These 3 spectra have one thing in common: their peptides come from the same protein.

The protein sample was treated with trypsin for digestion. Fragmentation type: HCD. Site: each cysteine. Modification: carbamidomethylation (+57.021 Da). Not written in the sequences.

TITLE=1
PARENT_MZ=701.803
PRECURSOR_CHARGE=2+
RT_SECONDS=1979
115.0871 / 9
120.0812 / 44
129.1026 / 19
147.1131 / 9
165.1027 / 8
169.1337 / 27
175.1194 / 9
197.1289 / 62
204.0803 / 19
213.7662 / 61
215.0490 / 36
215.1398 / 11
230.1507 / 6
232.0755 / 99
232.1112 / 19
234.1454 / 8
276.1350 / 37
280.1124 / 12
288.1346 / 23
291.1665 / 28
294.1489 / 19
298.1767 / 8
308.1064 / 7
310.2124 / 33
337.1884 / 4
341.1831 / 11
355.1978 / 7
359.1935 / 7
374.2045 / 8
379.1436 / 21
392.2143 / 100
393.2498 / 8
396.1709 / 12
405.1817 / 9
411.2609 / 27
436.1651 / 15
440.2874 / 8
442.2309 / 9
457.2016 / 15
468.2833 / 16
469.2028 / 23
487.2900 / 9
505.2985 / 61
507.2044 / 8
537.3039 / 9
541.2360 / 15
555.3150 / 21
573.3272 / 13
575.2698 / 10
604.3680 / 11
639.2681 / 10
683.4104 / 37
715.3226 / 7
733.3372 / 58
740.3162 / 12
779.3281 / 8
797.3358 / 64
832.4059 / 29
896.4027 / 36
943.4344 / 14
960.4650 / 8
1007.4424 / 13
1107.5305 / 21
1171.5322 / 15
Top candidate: ACFQVGTSEEM(ox)K (secure, 99%)
Fragment ions: 147.11: y1; 294.15: y2; 639.27: y5; 740.32: y6; 797.34: y7; 896.40: y8; 1171.53: y10; 232.08: b2; 379.14: b3; 507.20: b4; 129.10: y1-H2O; 230.15: y2-CH4SO; 359.19: y3-CH4SO; 405.18: y3-H2O; 575.27: y5-CH4SO; 733.34: y7-CH4SO; 779.33: y7-H2O; 832.41: y8-CH4SO; 960.47: y9-CH4SO; 1007.44: y9-NH3; 1107.53: y10-CH4SO; 204.08: a2; 436.17: internal-CFQ; 120.08: immonium F

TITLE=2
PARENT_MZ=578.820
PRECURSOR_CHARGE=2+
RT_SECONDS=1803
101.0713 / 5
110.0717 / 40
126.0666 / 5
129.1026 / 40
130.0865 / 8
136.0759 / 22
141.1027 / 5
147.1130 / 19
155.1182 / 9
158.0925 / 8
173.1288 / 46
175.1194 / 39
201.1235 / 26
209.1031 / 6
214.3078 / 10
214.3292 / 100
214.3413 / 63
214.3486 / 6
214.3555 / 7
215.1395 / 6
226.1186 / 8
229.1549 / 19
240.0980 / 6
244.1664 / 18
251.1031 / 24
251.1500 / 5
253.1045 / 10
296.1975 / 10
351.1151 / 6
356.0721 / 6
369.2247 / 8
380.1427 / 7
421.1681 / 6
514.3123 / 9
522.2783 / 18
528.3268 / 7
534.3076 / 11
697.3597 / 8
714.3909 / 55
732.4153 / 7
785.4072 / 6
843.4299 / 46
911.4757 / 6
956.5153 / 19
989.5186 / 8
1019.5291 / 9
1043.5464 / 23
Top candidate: LSLEGERQPK (secure, 99%)
Fragment ions: 147.11: y1; 244.17: y2; 528.33: y4; 714.39: y6; 843.43: y7; 956.52: y8; 1043.55: y9; 522.28: y9²⁺; 201.12: b2; 785.41: b7; 129.10: y1-H2O; 130.09: y1-NH3; 697.36: y6-NH3; 296.20: b3-H2O; 173.13: a2; 101.07: immonium Q

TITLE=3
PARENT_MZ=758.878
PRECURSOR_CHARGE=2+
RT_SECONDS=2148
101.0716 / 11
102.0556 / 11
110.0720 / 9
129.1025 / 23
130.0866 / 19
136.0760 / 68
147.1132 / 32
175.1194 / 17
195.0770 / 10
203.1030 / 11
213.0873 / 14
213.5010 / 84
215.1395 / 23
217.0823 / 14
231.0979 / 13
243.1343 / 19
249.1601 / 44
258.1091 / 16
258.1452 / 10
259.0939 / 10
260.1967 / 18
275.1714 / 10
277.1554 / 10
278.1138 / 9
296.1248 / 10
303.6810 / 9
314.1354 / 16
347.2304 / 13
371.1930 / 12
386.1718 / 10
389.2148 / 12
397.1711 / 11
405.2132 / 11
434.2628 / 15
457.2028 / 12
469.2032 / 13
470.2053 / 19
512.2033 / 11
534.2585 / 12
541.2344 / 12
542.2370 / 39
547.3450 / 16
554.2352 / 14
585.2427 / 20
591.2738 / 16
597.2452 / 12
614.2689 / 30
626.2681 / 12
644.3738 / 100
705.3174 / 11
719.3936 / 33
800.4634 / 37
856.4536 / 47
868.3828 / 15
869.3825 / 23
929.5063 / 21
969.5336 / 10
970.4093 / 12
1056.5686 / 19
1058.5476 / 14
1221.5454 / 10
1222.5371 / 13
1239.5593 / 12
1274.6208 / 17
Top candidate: ETTESLHGDISSLK (secure, 99%)
Fragment ions: 147.11: y1; 260.20: y2; 347.23: y3; 434.26: y4; 547.35: y5; 719.39: y7; 856.45: y8; 969.53: y9; 1056.57: y10; 231.10: b2; 970.41: b9; 129.10: y1-H2O; 130.09: y1-NH3; 213.09: b2-H2O; 314.14: b3-H2O; 1239.56: b12-H2O; 102.06: a1; 203.10: a2; 110.07: immonium H

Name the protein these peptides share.
Nuclear pore complex protein Nup214 (NUP214, P35658, Homo sapiens).